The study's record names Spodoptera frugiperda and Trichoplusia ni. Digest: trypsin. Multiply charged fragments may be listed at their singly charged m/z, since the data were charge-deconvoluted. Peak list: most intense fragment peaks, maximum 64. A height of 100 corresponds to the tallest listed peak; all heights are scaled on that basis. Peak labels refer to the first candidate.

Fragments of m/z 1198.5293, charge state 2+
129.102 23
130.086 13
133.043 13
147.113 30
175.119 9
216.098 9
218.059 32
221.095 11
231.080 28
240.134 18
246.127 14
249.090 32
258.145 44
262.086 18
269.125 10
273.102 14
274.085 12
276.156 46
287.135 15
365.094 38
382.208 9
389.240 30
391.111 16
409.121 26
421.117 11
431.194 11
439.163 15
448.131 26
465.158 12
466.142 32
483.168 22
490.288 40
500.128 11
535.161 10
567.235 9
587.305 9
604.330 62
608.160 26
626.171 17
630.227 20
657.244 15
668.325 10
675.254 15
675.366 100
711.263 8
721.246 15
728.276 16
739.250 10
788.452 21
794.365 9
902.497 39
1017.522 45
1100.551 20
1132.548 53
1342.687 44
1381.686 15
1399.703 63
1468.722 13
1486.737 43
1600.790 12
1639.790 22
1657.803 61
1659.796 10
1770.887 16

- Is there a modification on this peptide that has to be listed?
  Modified: yes (carbamidomethylation on C2, oxidation on M3 and carbamidomethylation on C5).

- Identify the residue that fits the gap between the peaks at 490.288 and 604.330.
  The distance between the peaks is 114.042, which fits the residue mass of asparagine (N), 114.043.

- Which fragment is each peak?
  675.366 = y6 | 1399.703 = y13 | 604.330 = y5 | 1657.803 = y16 | 1132.548 = y10 | 276.156 = y2 | 1017.522 = y9 | 1342.687 = y12 | 258.145 = y2-H2O | 1486.737 = y14 | 490.288 = y4 | 902.497 = y8 | 365.094 = b3 | 249.090 = internal M[Oxidation]T | 466.142 = b4 | 218.059 = b2 | 389.240 = y3 | 147.113 = y1 | 231.080 = internal M[Oxidation]T-H2O | 409.121 = internal C[Carbamidomethyl]M[Oxidation]T | 448.131 = b4-H2O | 608.160 = b5-H2O | 129.102 = y1-H2O | 1639.790 = y16-H2O | 788.452 = y7 | 262.086 = internal TC[Carbamidomethyl] | 626.171 = b5 | 391.111 = internal C[Carbamidomethyl]M[Oxidation]T-H2O | 1770.887 = y17 | 675.254 = b6-CH4SO | 1381.686 = y13-H2O | 287.135 = internal ANT | 721.246 = b6-H2O | 130.086 = y1-NH3 | 133.043 = Imm-C(cam) | 1468.722 = y14-H2O | 1600.790 = y15 | 221.095 = internal M[Oxidation]T-CO | 668.325 = internal PIDDNI | 269.125 = internal ANT-H2O | 587.305 = y5-NH3 | 216.098 = internal NT

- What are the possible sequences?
  1) GC[Carbamidomethyl]M[Oxidation]TC[Carbamidomethyl]IGNSGPIDDNIANTIEK: 99%

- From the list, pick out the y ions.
  y1, y2, y3, y4, y5, y6, y7, y8, y9, y10, y12, y13, y14, y15, y16 and y17.

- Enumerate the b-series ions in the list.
  b2, b3, b4 and b5.

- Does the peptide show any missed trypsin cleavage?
  No missed sites.

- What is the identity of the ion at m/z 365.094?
  The signal at m/z 365.094 is annotated b3: the first 3 residues (GCM), charge 1+.